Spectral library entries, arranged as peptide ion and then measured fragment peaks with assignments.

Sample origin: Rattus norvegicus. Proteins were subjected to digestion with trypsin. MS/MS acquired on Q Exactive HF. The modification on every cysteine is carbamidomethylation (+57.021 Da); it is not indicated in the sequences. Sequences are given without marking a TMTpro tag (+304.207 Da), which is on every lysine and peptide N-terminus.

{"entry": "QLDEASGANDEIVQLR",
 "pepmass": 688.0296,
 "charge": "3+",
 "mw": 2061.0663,
 "MZ": [110.07,120.08,145.06,158.09,175.12,198.09,228.13,229.12,230.08,230.17,245.08,271.18,288.20,305.21,323.22,358.16,359.12,399.24,405.28,416.26,432.27,433.27,451.32,515.33,518.36,529.33,546.36,628.41,629.89,649.42,660.38,661.38,739.45,757.46,762.43,772.42,789.42,790.43,833.47,861.46,872.48,930.48,948.49,959.51,969.50,986.52,987.51,997.49,1005.52,1040.54,1057.56,1076.55,1097.56,1114.59,1156.72,1184.59,1201.62,1213.71,1217.73,1272.65,1305.62,1901.12,1905.13,2061.26],
 "intensity": [6,9,6,5,21,4,4,8,7,5,20,4,12,7,9,6,7,5,4,26,4,59,7,50,4,5,37,41,4,5,5,92,10,48,11,8,5,100,5,38,42,13,14,4,13,60,7,5,15,4,18,9,9,34,5,8,32,6,8,6,5,13,8,13],
 "assignment": ["","","internal-SG","y1-NH3","y1","","internal-VQ","internal-LD","internal-ND","","internal-DE","y2-NH3","y2","intact tag","","internal-LDE","internal-NDE","y3-NH3","a1","y3","","b1","","y4","a2","b2-NH3","b2","y5","","","","b3","y6-H2O","y6","a4","b4-H2O","","b4","a5","b5","y7","b6-H2O","b6","","y8-NH3","y8","b7-H2O","","b7","y9-NH3","y9","b8","y10-NH3","y10","","y11-NH3","y11","","","y12","b10","","",""]}
Match probability: 0.99

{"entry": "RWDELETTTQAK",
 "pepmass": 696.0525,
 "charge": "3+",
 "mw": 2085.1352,
 "MZ": [230.11,230.17,305.21,316.71,323.22,451.32,522.36,650.42,745.40,751.46,762.42,852.51,863.47,874.44,891.46,953.56,976.55,987.52,1004.55,1105.60,1116.57,1133.59,1190.61,1206.64,1216.63,1234.64,1264.77,1273.65,1291.66,1307.69,1317.67,1335.69,1374.69,1392.70,1400.71,1408.74,1418.72,1436.73,1453.76,1536.80,1546.78,1564.79,1607.83,1635.83,1756.88,1765.87,1770.89,1773.90,1774.90,1777.90,1781.93,1838.95,1853.97,1856.98,1880.97,1885.99,1893.99,1907.98,1913.00,1925.00,1930.02,2050.12,2068.12,2085.14],
 "intensity": [4,8,6,4,6,32,42,18,4,18,32,9,6,10,10,6,5,5,9,14,5,41,4,12,9,23,9,4,12,12,18,19,7,5,7,11,22,14,12,11,10,23,5,11,7,10,6,4,10,5,13,4,4,6,4,6,5,8,23,37,100,4,14,67],
 "assignment": ["internal-TQ","","intact tag","","","y1","y2","y3","b3-NH3","y4","b3","y5","a4","b4-NH3","b4","y6","a5","b5-NH3","b5","a6","b6-NH3","b6","","a7","b7-H2O","b7","","","","y9-NH3","b8-H2O","b8","","","","a9","b9-H2O","b9","","a10","b10-H2O","b10","y11-H2O","b11","","","","","","","","","","","","","","","","","","","",""]}
Match probability: 0.99

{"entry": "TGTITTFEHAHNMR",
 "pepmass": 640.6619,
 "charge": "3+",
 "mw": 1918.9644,
 "MZ": [110.07,120.08,175.12,185.09,209.10,221.13,230.17,233.18,252.11,267.11,305.21,306.16,323.22,406.26,420.20,451.32,463.28,520.30,536.34,540.23,546.32,557.26,564.33,611.27,613.37,628.30,649.42,659.40,677.42,749.33,760.45,765.36,778.46,835.48,843.49,861.50,877.38,879.51,881.44,894.40,895.40,998.57,1008.56,1024.44,1026.57,1041.47,1125.49,1142.51,1143.52,1155.62,1226.55,1244.57,1293.68,1357.65,1363.72,1515.72,1696.99,1743.82,1759.84,1762.91,1764.89,1766.92,1920.98,1923.04],
 "intensity": [77,42,24,7,10,6,10,6,6,5,16,7,36,9,15,9,13,6,8,9,16,52,86,7,6,77,10,5,46,5,32,100,29,7,10,36,9,18,7,20,32,5,6,5,7,51,6,4,35,25,10,44,9,8,4,10,5,9,6,15,12,10,43,19],
 "assignment": ["immonium H","immonium F","y1","","internal-HA","","","","internal-HN","internal-EH","intact tag","y2","","b1","y3","","b2","","a3","y4-NH3","b3-H2O","y4","b3","y5-NH3","","y5","a4","b4-H2O","b4","","b5-H2O","y6","b5","","","b6-H2O","","b6","","y7","","","b7-H2O","y8-NH3","b7","y8","y9-NH3","y9","","b8","","","","","b10","","","","","","","","",""]}
Match probability: 0.99

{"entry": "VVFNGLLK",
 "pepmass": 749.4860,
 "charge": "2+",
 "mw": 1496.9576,
 "MZ": [179.17,230.17,232.18,233.18,285.16,305.21,376.29,388.29,404.28,418.30,451.32,475.36,489.34,503.30,503.35,531.29,564.40,577.38,621.38,622.42,638.41,650.42,677.49,721.44,734.51,736.47,741.47,764.46,821.48,831.52,835.49,838.50,848.55,887.52,906.57,907.58,934.57,935.57,938.57,978.60,995.62,996.62,1006.59,1019.66,1030.63,1037.64,1047.65,1065.67,1077.66,1094.69,1105.66,1112.68,1178.69,1193.76,1249.77,1266.80,1268.80,1320.81,1323.82,1337.83,1341.84,1365.82,1479.95,1497.96],
 "intensity": [2,10,3,8,1,16,20,4,50,3,31,3,3,1,29,1,21,1,4,3,2,14,6,1,19,2,5,15,18,2,3,4,16,1,5,5,13,15,3,2,10,13,2,2,1,2,18,2,3,22,4,3,1,6,2,5,5,12,14,61,87,2,4,100],
 "assignment": ["","","","","internal-NGL","intact tag","a1","","b1","","y1","a2","","","b2","","y2","","","a3","","b3","y3","","y4","a4","","b4","b5","y5-NH3","","","y5","","a6","a6 iso1","b6","","","y6-NH3","y6","","","a7","b7-NH3","","b7","","y7-NH3","y7","","","","","","","","","","","","","","prec"]}
Match probability: 0.99